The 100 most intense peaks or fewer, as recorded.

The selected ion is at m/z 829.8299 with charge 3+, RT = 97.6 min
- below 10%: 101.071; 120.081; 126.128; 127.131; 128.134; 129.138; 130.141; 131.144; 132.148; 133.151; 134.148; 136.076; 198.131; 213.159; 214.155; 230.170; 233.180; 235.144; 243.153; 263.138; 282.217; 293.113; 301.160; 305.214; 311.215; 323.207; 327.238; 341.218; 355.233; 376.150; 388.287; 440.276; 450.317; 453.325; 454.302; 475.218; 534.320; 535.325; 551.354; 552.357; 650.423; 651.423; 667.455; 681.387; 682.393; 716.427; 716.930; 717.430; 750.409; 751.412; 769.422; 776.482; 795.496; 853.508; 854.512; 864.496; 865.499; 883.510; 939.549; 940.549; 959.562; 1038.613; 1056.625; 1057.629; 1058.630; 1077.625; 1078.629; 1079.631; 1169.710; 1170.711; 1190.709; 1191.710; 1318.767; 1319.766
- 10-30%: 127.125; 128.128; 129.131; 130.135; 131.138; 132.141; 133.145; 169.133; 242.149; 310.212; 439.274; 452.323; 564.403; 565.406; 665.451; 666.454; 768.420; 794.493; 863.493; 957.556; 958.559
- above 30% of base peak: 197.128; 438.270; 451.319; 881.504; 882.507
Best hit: [+304.2071]-TGAFSIPVIQIVYETLK[+304.2071] (99%)
Chemical formula: C105[13C]14H193N21[15N]4O31 | Theoretical neutral mass: 2486.4645 Da | Mass error: +1.3 ppm | Share of listed intensity explained: 96% | Backbone bonds with an ion: 13 of 16
Peak assignments: 101.07 [Imm-Q]; 120.08 [Imm-F]; 126.13 [reporter]; 127.13 [reporter]; 127.13 [reporter]; 128.13 [reporter]; 128.13 [reporter]; 129.13 [reporter]; 129.14 [reporter]; 130.14 [reporter]; 130.14 [reporter]; 131.14 [reporter]; 131.14 [reporter]; 132.14 [reporter]; 132.15 [reporter]; 133.15 [reporter]; 133.15 [reporter]; 134.15 [reporter]; 136.08 [Imm-Y]; 169.13 [int PV-CO]; 197.13 [int PV]; 198.13 [int PV M+1]; 213.16 [int VI]; 214.16 [int IQ-CO]; 235.14 [int VY-CO]; 242.15 [int IQ]; 243.15 [int IQ M+1]; 263.14 [int VY]; 293.11 [int YE]; 305.21 [cleaved tag]; 310.21 [int IPV]; 311.22 [int IPV M+1]; 341.22 [int VIQ]; 355.23 [int IQI]; 438.27 [int PVIQ]; 439.27 [int PVIQ M+1]; 440.28 [int PVIQ M+2]; 451.32 [y1]; 452.32 [y1 M+1]; 453.33 [y1 M+2]; 454.30 [int VIQI]; 534.32 [b3]; 535.33 [b3 M+1]; 551.35 [int PVIQI]; 552.36 [int PVIQI M+1]; 564.40 [y2]; 565.41 [y2 M+1]; 650.42 [int PVIQIV]; 651.42 [int PVIQIV M+1]; 665.45 [y3]; 666.45 [y3 M+1]; 667.46 [y3 M+2]; 681.39 [b4]; 682.39 [b4 M+1]; 750.41 [b5-H2O]; 751.41 [b5-H2O M+1]; 768.42 [b5]; 769.42 [b5 M+1]; 776.48 [y4-H2O]; 794.49 [y4]; 795.50 [y4 M+1]; 853.51 [a6]; 854.51 [a6 M+1]; 863.49 [b6-H2O]; 864.50 [b6-H2O M+1]; 865.50 [b6-H2O M+2]; 881.50 [b6]; 882.51 [b6 M+1]; 883.51 [b6 M+2]; 939.55 [y5-H2O]; 940.55 [y5-H2O M+1]; 957.56 [y5]; 958.56 [y5 M+1]; 959.56 [y5 M+2]; 1038.61 [y6-H2O]; 1056.63 [y6]; 1057.63 [y6 M+1]; 1058.63 [y6 M+2]; 1077.63 [b8]; 1078.63 [b8 M+1]; 1079.63 [b8 M+2]; 1169.71 [y7]; 1170.71 [y7 M+1]; 1190.71 [b9]; 1191.71 [b9 M+1]; 1318.77 [b10]; 1319.77 [b10 M+1]

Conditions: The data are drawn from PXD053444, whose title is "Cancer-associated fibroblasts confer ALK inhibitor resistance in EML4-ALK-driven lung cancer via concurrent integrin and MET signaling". Material from Homo sapiens was analysed. Conditions of this sample: run type: fraction series; extract: whole proteome (no phospho-enrichment); tmt channels: vehicle (DMSO) or ALK inhibitor (AL1), monoculture or coculture with fibroblasts, 4 replicates each; fraction: 11. Protein digestion was performed with trypsin. Precursors were fragmented using HCD; instrument: Q Exactive.